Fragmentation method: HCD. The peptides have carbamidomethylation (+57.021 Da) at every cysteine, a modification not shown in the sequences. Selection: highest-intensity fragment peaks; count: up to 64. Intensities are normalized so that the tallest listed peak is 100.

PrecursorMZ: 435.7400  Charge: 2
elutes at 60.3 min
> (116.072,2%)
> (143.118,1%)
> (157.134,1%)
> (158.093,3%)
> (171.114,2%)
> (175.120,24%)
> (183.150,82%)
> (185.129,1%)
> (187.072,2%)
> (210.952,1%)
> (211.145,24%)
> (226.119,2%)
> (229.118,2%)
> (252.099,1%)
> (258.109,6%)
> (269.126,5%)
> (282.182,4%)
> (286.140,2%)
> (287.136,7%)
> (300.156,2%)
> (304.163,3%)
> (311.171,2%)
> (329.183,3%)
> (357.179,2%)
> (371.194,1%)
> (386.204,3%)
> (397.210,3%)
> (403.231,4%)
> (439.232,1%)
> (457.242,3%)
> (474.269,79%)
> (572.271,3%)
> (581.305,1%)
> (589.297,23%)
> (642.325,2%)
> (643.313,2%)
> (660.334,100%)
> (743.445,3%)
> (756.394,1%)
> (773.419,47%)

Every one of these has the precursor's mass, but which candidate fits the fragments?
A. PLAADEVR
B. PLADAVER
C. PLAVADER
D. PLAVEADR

B: PLADAVER. b and y ions with a match: 7 for A, 10 for B, 7 for C and 6 for D.

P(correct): 0.99
Labelled peaks: 660.334 -> y6, 183.150 -> a2, 474.269 -> y4, 773.419 -> y7, 175.120 -> y1, 211.145 -> b2, 589.297 -> y5, 287.136 -> y2-NH3, 258.109 -> internal-ADA, 403.231 -> y3, 282.182 -> b3, 304.163 -> y2, 397.210 -> b4, 386.204 -> y3-NH3, 457.242 -> y4-NH3, 572.271 -> y5-NH3, 158.093 -> y1-NH3, 300.156 -> internal-LAD, 357.179 -> internal-ADAV, 643.313 -> y6-NH3, 229.118 -> internal-VE, 286.140 -> internal-DAV, 187.072 -> internal-AD, 642.325 -> y6-H2O, 171.114 -> internal-AV, 371.194 -> internal-LADA, 185.129 -> internal-LA, 157.134 -> internal-LA-CO, 756.394 -> y7-NH3, 143.118 -> internal-AV-CO